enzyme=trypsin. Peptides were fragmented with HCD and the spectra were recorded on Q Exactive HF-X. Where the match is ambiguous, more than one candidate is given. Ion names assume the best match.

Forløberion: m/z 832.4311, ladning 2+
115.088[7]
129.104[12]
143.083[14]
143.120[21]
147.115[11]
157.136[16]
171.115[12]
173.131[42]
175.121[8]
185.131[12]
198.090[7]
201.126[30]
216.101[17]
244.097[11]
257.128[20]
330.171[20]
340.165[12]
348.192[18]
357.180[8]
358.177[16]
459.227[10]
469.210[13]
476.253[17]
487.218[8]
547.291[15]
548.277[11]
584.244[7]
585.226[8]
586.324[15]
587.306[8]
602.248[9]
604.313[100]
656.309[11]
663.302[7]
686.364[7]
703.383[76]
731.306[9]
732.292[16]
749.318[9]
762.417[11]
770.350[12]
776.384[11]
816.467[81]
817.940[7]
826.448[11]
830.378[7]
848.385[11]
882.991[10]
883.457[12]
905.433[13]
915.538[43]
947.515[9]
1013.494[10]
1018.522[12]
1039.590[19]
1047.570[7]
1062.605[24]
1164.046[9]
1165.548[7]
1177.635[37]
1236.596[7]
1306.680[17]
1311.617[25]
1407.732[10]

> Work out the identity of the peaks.
- y1 +K, 147.115
- y3 +NS, 348.192
- y4 +Q, 476.253
- y5 +A, 547.291
- y6 +G, 604.313
- y7 +V, 703.383
- y8 +I, 816.467
- y9 +V, 915.538
- y10 +F, 1062.605
- y11 +D, 1177.635
- y12 +E, 1306.680
- y13 +T, 1407.732
- b2 +AA, 143.083
- b3 +N, 257.128
- b4 +T, 358.177
- b5 +E, 487.218
- b6 +D, 602.248
- b7 +F, 749.318
- b8 +V, 848.385
- y1-H2O, 129.104
- y4-NH3, 459.227
- b4-H2O, 340.165
- b5-H2O, 469.210
- b6-H2O, 584.244
- b6-NH3, 585.226
- b7-H2O, 731.306
- b7-NH3, 732.292
- b8-H2O, 830.378
- a2, 115.088
- int. NT-H2O, 198.090
- int. NT, 216.101

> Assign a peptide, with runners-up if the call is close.
AANTEDFVIVGAQNSK
Conf.: secure
Other possibilities: none found
Likely co-fragmented peptide: AIDQAM[Oxidation]IELDGTENK/2 at m/z 832.41, with b2 185.131, y5 548.277, y6 663.302, y7 776.384, y8 905.433, y9 1018.522, y10 1165.548, y11 1236.596